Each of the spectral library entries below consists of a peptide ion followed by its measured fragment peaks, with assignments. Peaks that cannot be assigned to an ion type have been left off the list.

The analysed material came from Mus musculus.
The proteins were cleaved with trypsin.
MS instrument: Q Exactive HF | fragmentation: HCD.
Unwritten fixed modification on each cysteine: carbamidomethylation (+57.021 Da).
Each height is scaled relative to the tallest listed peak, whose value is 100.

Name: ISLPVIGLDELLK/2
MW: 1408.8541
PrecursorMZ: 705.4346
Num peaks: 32
129.102 7 y1-H2O
130.086 4 y1-NH3
147.113 8 y1
169.133 58 PV-CO internal
173.128 10 a2
183.113 15 b2-H2O
183.149 5 LP-CO internal
197.128 58 PV internal
201.123 26 b2
211.144 8 LP internal
260.197 6 y2
296.196 24 b3-H2O
310.212 20 LPV internal
358.161 5 LDE internal
367.233 6 PVIG internal
373.280 5 y3
397.243 4 SLPV internal
415.181 4 GLDE internal
423.298 3 LPVI internal
492.318 5 b5-H2O
502.323 12 y4
548.834 40 y10++
595.342 6 PVIGLD internal
605.379 7 y11++
617.350 10 y5
730.435 8 y6
787.455 67 y7
900.539 89 y8
999.608 25 y9
1096.661 100 y10
1209.746 4 y11
1296.781 6 y12
Probability: 99%

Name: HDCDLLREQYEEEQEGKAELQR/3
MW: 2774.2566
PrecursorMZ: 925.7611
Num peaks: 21
253.092 76 b2
416.264 24 y3
528.151 36 b4
545.302 21 y4
616.345 45 y5
665.796 20 b10++
730.321 22 b11++
794.836 21 b12++
795.341 23 b12++ M+1
801.459 100 y7
859.361 30 b13++
919.764 29 precursor-H2O+++
920.097 63 precursor-NH3+++
923.393 23 b14++
930.494 54 y8
987.914 33 b15++
1058.554 37 y9
1124.569 26 y18++
1187.615 24 y10
1262.085 53 y20++
1319.615 34 y21++
Probability: 99%

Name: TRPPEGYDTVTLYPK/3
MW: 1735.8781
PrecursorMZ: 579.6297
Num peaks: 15
129.102 32 y1-H2O
130.086 13 y1-NH3
136.076 100 immonium Y
147.113 24 y1
241.129 12 b2-NH3
244.165 29 y2
258.156 10 b2
407.229 10 y3
503.282 9 y4-NH3
581.304 8 b5
621.361 21 y5
638.327 17 b6
720.433 9 y6
916.407 11 b8
999.445 8 b9-H2O
Probability: 90%

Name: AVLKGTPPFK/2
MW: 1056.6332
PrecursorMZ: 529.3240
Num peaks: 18
84.081 34 immonium K-NH3
86.097 98 immonium L/I
120.081 6 immonium F
129.103 100 y1-H2O
130.087 13 y1-NH3
143.118 37 a2
147.113 23 y1
171.113 31 b2
242.187 13 LK internal
294.181 5 y2
387.728 13 y7++
444.271 12 y8++
488.288 33 y4
570.360 11 b6
628.348 12 y6-H2O
646.357 30 y6
774.450 16 y7
887.540 9 y8
Probability: 99%

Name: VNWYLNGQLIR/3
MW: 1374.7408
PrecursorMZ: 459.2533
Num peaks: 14
101.071 16 immonium Q
136.075 49 immonium Y
159.091 50 immonium W
175.119 66 y1
214.118 45 b2
288.202 51 y2
400.197 46 b3
401.287 100 y3
563.264 15 b4
586.368 39 y5
683.381 22 y6-NH3
700.412 37 y6
796.473 17 y7-NH3
813.496 16 y7
Probability: 99%